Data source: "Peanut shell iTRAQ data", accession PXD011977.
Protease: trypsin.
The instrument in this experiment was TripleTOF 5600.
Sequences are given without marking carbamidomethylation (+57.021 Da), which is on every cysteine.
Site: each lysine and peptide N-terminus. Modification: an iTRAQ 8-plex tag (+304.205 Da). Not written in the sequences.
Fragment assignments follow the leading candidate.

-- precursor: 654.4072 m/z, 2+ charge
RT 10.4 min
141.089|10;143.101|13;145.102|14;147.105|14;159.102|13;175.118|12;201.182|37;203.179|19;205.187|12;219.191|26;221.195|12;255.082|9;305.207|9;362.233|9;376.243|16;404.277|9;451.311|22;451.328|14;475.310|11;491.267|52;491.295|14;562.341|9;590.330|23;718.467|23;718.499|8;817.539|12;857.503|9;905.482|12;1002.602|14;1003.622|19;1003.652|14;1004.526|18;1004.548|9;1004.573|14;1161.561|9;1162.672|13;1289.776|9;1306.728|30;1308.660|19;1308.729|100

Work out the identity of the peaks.
451.31,y1
718.47,y4
817.54,y5
376.24,b1
491.27,b2
590.33,b3
857.50,b6
562.34,a3
305.21,whole tag

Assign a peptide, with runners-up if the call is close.
ADVPGLK
Confidence in the match: very strong